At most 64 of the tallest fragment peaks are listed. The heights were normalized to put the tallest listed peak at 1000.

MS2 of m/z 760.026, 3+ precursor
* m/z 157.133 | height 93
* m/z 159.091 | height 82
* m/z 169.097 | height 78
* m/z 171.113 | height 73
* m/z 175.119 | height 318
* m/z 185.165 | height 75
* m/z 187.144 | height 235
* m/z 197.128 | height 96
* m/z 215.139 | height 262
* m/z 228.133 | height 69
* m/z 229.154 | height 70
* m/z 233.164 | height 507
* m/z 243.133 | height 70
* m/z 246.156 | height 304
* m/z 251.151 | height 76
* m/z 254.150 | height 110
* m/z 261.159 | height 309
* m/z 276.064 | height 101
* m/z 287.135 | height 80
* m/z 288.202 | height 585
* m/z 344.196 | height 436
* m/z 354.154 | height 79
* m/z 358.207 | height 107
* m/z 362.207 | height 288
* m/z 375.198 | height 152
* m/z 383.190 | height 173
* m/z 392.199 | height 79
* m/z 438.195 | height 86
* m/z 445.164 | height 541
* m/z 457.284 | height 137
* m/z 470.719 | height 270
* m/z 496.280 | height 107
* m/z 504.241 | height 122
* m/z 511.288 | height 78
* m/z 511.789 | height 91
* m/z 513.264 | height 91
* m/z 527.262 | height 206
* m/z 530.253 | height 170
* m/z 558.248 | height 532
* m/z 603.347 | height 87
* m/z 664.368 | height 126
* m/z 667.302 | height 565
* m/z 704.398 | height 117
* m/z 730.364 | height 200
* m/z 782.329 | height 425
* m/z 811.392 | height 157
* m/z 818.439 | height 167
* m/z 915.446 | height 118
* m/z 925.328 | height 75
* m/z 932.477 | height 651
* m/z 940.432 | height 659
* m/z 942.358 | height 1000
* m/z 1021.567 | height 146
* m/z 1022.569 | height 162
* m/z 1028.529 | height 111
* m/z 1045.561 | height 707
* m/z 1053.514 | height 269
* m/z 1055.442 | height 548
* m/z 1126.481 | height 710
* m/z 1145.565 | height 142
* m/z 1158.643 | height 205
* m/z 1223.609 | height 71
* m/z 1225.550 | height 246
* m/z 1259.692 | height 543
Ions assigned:
175.119  y1
246.156  y2
375.198  y3
504.241  y4
667.302  y5
782.329  y6
942.358  y7
1055.442  y8
1126.481  y9
1225.550  y10
445.164  b3
558.248  b4
811.392  b7
940.432  b8
470.719  b8^2
1053.514  b9
527.262  b9^2
925.328  y7-17
530.253  a4
171.113  int. VA
215.139  int. EI-28
243.133  int. EI
251.151  int. HI
254.150  int. PGV
276.064  int. C[Carbamidomethyl]D
383.190  int. PGVE
Proposed sequence: FC[Carbamidomethyl]HIPGVEIVALC[Carbamidomethyl]DYEEAR
Confidence in the match: high
Theoretical neutral mass: 2277.0558 Da
Explained intensity: 52%
Bond coverage: 14 of 18
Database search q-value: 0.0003
Neutral mass: 2277.056 Da

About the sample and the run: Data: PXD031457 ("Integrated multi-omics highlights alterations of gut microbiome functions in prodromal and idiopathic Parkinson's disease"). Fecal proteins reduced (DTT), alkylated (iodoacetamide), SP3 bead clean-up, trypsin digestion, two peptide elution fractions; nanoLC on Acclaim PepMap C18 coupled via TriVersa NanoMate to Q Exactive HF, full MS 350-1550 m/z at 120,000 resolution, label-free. The sample: organism: human gut metagenome; material: feces. Digested with trypsin. MS instrument: Q Exactive HF.